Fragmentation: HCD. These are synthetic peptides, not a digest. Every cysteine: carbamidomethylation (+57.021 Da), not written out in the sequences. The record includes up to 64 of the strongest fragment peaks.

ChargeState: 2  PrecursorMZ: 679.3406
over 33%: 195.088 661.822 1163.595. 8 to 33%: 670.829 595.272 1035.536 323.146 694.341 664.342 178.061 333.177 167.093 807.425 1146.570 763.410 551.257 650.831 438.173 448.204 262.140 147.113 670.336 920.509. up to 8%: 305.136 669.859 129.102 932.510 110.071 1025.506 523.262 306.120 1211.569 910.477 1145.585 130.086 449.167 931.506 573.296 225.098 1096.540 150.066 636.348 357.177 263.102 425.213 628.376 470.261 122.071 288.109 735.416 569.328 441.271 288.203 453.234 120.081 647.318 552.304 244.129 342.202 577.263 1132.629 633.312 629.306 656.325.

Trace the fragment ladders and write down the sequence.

A precursor at m/z 679.3406 with charge 2+ means a neutral mass of 1356.667 Da.

y series read C-terminus first; origin at water plus a proton (19.018):
y1 147.113: +128.095 = K
y2 262.140: +115.027 = D
y3 333.177: +71.037 = A
y4 448.204: +115.027 = D
y5 595.272: +147.068 = F
y6 694.341: +99.069 = V
y7 807.425: +113.084 = L/I
y8 920.509: +113.084 = L/I
y9 1035.536: +115.027 = D
y10 1163.595: +128.059 = Q
Last y ion to whole peptide (MH+): 194.08 = a gap, perhaps G + H

b-ion ladder, read starting at the N-terminus, from a single proton (1.007):
b2 195.088: +194.081 = a gap, perhaps G + H
b3 323.146: +128.058 = Q
b4 438.173: +115.027 = D
b5 551.257: +113.084 = L/I
b6 664.342: +113.085 = L/I
b7 763.410: +99.068 = V
b8 910.477: +147.067 = F
b9 1025.506: +115.029 = D
b10 1096.540: +71.034 = A
b11 1211.569: +115.029 = D
From: last b ion; to: whole peptide (MH+ - H2O); difference: 128.09 = K

Partial sequence: <gap 194.081>QDLLVFDADK. Any L could be I.

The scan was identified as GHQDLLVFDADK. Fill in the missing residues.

194.081 = GH (calculated 194.080)
Calculated mass 1356.667 Da; observed 1356.667 Da.

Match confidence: 0.99
Fragment ions: 147.113: y1 | 262.140: y2 | 333.177: y3 | 448.204: y4 | 595.272: y5 | 694.341: y6 | 807.425: y7 | 920.509: y8 | 1035.536: y9 | 1163.595: y10 | 650.831: y11^2 | 195.088: b2 | 323.146: b3 | 438.173: b4 | 551.257: b5 | 664.342: b6 | 763.410: b7 | 910.477: b8 | 1025.506: b9 | 1096.540: b10 | 1211.569: b11 | 129.102: y1-H2O | 130.086: y1-NH3 | 244.129: y2-H2O | 577.263: y5-H2O | 1145.585: y10-H2O | 1146.570: y10-NH3 | 573.296: y10-H2O^2 | 305.136: b3-H2O | 306.120: b3-NH3 | 647.318: b6-NH3 | 167.093: a2 | 523.262: a5 | 636.348: a6 | 735.416: a7 | 670.336: p-H2O^2 | 670.829: p-NH3^2 | 263.102: FD internal | 342.202: DLL internal | 357.177: QDL internal | 441.271: DLLV internal | 449.167: FDAD internal | 470.261: QDLL internal | 110.071: H immonium | 120.081: F immonium